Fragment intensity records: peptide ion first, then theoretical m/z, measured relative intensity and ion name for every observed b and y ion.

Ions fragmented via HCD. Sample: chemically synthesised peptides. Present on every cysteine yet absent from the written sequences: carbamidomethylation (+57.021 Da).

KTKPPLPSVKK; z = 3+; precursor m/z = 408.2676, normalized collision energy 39
147.113 30 y1
228.152 5 b4^2
230.150 19 b2
275.208 58 y2
276.679 21 b5^2
279.684 14 y5^2
333.221 5 b6^2
358.245 12 b3
374.276 16 y3
433.279 9 y8^2
455.298 19 b4
461.308 42 y4
552.350 2 b5
558.361 100 y5
665.434 7 b6
671.445 7 y6
768.498 12 y7
865.551 14 y8

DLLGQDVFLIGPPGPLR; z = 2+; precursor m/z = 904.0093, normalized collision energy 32
175.119 3 y1
229.118 30 b2
342.202 10 b3
385.256 2 y3
399.224 4 b4
442.277 3 y4
527.282 4 b5
539.330 5 y5
636.383 44 y6
642.309 6 b6
693.404 100 y7
741.378 4 b7
806.488 30 y8
888.446 3 b8
919.572 20 y9
1001.530 3 b9
1066.641 32 y10
1165.709 10 y11
1280.736 15 y12
1408.795 3 y13
1465.816 12 y14

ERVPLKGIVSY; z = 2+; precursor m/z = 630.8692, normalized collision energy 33
182.081 49 y1
269.113 98 y2
286.151 25 b2
362.229 9 b6^2
368.182 22 y3
385.219 53 b3
390.740 70 b7^2
447.282 60 b8^2
482.272 6 b4
488.297 4 y9^2
496.816 45 b9^2
538.287 3 y5
540.332 28 b10^2
566.348 16 y10^2
595.356 95 b5
666.382 12 y6
723.451 100 b6
780.473 49 b7
876.519 14 y8
893.557 68 b8
975.587 7 y9
992.625 32 b9
1079.657 2 b10

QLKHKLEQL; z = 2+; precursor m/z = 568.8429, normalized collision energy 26
242.150 46 b2
260.160 46 y2
389.203 14 y3
439.266 14 b7^2
448.272 30 y7^2
503.296 87 b8^2
504.814 19 y8^2
630.382 38 y5
767.441 100 y6
877.525 33 b7
895.536 65 y7

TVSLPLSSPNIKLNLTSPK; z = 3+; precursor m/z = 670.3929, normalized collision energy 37
147.113 22 y1
201.123 100 b2
244.166 50 y2
288.155 43 b3
331.198 22 y3
432.245 6 y4
545.329 6 y5
612.869 32 y11^2
656.385 9 y12^2
659.372 20 y6
699.901 19 y13^2
756.443 9 y14^2
772.456 8 y7
804.970 45 y15^2
900.551 19 y8
1224.731 50 y11
1311.763 10 y12
1398.795 25 y13

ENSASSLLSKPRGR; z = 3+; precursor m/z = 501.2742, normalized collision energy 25
243.151 1 y4^2
244.093 9 b2
307.198 2 y5^2
331.125 3 b3
350.714 6 y6^2
407.256 12 y7^2
463.798 11 y8^2
507.314 38 y9^2
550.830 100 y10^2
586.349 36 y11^2
629.865 79 y12^2
664.352 3 b13^2
686.886 7 y13^2

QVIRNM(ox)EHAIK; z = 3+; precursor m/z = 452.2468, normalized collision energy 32
147.113 100 y1
228.134 5 b2
234.650 8 y4^2
260.197 33 y2
331.234 24 y3
468.293 21 y4
497.319 4 b4
507.761 63 y8^2
512.753 14 b8^2
548.272 7 b9^2
564.303 67 y9^2
597.336 12 y5
604.814 3 b10^2
611.362 3 b5
613.837 16 y10^2
858.414 4 y7
887.440 3 b7

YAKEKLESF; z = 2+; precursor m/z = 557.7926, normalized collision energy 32
166.086 81 y1
235.108 52 b2
253.118 100 y2
363.203 8 b3
367.216 4 b6^2
382.161 5 y3
431.737 22 b7^2
440.742 73 y7^2
475.253 29 b8^2
476.261 59 y8^2
492.245 25 b4
495.245 5 y4
620.340 10 b5
623.340 30 y5
733.424 22 b6
752.383 64 y6
862.467 45 b7
880.477 96 y7
949.499 13 b8
951.515 47 y8

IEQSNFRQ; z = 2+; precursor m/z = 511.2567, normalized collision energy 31
147.076 6 y1
243.134 29 b2
303.178 12 y2
326.164 1 y5^2
371.193 5 b3
390.193 3 y6^2
450.246 11 y3
564.289 14 y4
651.321 61 y5
779.379 100 y6
875.437 4 b7
908.422 48 y7

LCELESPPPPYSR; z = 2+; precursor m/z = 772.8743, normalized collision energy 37
175.119 12 y1
262.151 2 y2
274.122 35 b2
358.690 5 y6^2
403.165 43 b3
407.216 4 y7^2
522.267 11 y4
619.320 28 y5
716.373 34 y6
813.425 100 y7
900.457 63 y8
1029.500 29 y9
1142.584 16 y10
1271.627 14 y11